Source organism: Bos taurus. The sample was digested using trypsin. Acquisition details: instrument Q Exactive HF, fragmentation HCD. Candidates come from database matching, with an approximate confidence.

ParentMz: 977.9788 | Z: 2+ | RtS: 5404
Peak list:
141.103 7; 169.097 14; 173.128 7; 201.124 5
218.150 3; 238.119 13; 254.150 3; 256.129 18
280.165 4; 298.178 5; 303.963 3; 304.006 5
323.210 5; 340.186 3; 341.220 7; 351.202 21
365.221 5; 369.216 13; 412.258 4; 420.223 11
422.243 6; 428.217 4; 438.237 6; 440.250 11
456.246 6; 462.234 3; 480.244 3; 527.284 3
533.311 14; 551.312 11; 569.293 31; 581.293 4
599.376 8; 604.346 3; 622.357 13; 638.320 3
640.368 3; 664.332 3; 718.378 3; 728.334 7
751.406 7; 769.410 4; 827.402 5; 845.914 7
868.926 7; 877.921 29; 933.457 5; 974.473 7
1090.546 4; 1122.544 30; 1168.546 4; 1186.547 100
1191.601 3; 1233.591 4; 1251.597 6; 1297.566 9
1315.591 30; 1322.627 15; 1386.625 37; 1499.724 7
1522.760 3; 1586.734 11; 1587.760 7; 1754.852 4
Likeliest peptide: SLPASLAEPDFVM[+15.9949]TDFAK, 0.99
Modified residues: oxidation on M13
Chemical formula: C88H135N19O29S
Error: +1.9 ppm
Bond coverage: 14 of 17
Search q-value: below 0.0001
Protein: Ubiquitin-like modifier-activating enzyme 1 (UBA1, A3KMV5)
Residues whose order the peaks leave open: S1-L2, P9-D10, A17-K18
Interpreted peaks:
  218.150 y2 +AK
  365.221 y3 +F
  480.244 y4 +D
  581.293 y5 +T
  728.334 y6 +M[+15.9949]
  827.402 y7 +V
  974.473 y8 +F
  1186.547 y10 +PD
  1315.591 y11 +E
  1386.625 y12 +A
  1499.724 y13 +L
  1586.734 y14 +S
  1754.852 y16 +PA
  877.921 y16(2+)
  201.124 b2 +SL
  298.178 b3 +P
  369.216 b4 +A
  456.246 b5 +S
  640.368 b7 +LA
  769.410 b8 +E
  462.234 y4-H2O
  664.332 y6-CH4SO
  1122.544 y10-CH4SO
  1168.546 y10-H2O
  1251.597 y11-CH4SO
  1297.566 y11-H2O
  1322.627 y12-CH4SO
  868.926 y16-H2O(2+)
  280.165 b3-H2O
  351.202 b4-H2O
  438.237 b5-H2O
  551.312 b6-H2O
  622.357 b7-H2O
  751.406 b8-H2O
  173.128 a2
  341.220 a4
  141.103 internal PA-CO
  169.097 internal PA
  238.119 internal PAS-H2O
  256.129 internal PAS
  440.250 internal PASLA
  569.293 internal PASLAE